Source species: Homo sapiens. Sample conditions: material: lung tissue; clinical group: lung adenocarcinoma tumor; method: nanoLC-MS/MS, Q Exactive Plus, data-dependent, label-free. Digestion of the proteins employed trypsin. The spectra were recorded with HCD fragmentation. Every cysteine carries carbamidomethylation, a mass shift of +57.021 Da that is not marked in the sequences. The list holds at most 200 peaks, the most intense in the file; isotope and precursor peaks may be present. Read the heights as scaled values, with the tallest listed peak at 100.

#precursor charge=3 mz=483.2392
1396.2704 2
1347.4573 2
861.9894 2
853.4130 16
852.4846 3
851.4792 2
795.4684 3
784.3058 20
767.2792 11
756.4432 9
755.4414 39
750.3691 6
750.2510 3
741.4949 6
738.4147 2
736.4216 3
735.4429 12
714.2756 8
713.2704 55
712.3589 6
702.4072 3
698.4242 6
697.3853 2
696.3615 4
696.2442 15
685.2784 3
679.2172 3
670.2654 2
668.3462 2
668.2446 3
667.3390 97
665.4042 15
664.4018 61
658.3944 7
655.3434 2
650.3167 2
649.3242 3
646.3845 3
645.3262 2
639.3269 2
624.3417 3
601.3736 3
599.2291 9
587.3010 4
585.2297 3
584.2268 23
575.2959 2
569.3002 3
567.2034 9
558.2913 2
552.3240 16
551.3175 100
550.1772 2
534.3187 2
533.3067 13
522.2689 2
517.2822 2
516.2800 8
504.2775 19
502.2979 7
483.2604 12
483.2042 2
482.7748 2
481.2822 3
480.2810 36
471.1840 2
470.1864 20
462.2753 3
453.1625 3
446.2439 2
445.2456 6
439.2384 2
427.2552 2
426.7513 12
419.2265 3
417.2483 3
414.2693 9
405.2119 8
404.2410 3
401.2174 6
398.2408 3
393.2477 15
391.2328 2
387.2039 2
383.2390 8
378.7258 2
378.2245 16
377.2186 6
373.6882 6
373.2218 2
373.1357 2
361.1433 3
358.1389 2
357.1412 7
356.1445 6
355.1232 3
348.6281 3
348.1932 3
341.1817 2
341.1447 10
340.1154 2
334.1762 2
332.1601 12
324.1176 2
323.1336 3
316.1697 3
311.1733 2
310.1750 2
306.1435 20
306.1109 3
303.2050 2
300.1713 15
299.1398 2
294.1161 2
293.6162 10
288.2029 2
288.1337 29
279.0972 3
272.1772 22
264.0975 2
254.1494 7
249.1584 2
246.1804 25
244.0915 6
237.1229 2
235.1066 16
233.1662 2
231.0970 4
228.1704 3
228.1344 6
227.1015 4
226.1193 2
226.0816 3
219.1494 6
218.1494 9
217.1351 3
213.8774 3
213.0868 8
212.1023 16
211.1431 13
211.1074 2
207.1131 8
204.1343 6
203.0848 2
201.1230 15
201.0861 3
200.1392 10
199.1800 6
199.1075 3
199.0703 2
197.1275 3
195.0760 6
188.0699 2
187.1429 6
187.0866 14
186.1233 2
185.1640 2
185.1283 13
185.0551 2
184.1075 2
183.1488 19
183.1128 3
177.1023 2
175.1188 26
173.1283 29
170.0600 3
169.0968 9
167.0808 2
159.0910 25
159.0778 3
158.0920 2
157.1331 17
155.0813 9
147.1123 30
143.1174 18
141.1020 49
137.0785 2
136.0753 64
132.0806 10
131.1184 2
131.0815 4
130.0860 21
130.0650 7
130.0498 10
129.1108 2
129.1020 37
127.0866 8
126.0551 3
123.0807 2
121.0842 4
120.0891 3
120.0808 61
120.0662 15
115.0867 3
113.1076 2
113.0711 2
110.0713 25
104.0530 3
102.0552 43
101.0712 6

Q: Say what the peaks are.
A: 147.1123 [y1 +K], 246.1804 [y2 +V], 393.2477 [y3 +F], 197.1275 [y3++], 480.2810 [y4 +S], 551.3175 [y5 +A], 664.4018 [y6 +I], 735.4429 [y7 +A], 667.3390 [y12++], 212.1023 [b2 +NP], 341.1447 [b3 +E], 470.1864 [b4 +E], 584.2268 [b5 +N], 713.2704 [b6 +E], 784.3058 [b7 +A], 129.1020 [y1-H2O], 130.0860 [y1-NH3], 228.1704 [y2-H2O], 462.2753 [y4-H2O], 533.3067 [y5-H2O], 646.3845 [y6-H2O], 195.0760 [b2-NH3], 323.1336 [b3-H2O], 324.1176 [b3-NH3], 453.1625 [b4-NH3], 567.2034 [b5-NH3], 696.2442 [b6-NH3], 767.2792 [b7-NH3], 184.1075 [a2], 685.2784 [a6], 131.0815 [int. AS-CO], 157.1331 [int. AI-CO], 159.0778 [int. AS], 185.1283 [int. AI], 199.1075 [int. PE-CO], 201.0861 [int. EA], 207.1131 [int. SF-CO], 226.0816 [int. EN-H2O], 227.1015 [int. PE], 235.1066 [int. SF], 244.0915 [int. EN], 288.1337 [int. ASF-H2O], 306.1435 [int. ASF], 334.1762 [int. SFV], 355.1232 [int. EEN-H2O], 356.1445 [int. PEE], 373.1357 [int. EEN], 405.2119 [int. ASFV], 419.2265 [int. IASF], 599.2291 [int. PEENE], 670.2654 [int. PEENEA], 102.0552 [immonium E], 120.0808 [immonium F], 121.0842 [immonium F isotope], 481.2822 [y4 isotope], 552.3240 [y5 isotope], 585.2297 [b5 isotope], 665.4042 [y6 isotope], 714.2756 [b6 isotope]

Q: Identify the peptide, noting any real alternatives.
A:
  NPEENEAIASFVK [0.99]

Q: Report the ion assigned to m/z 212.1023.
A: m/z 212.1023 represents b2, namely the first 2 residues (NP), charge 1+.

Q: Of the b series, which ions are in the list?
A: b2, b3, b4, b5, b6 and b7.

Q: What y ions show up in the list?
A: y1, y2, y3, y4, y5, y6, y7 and y12.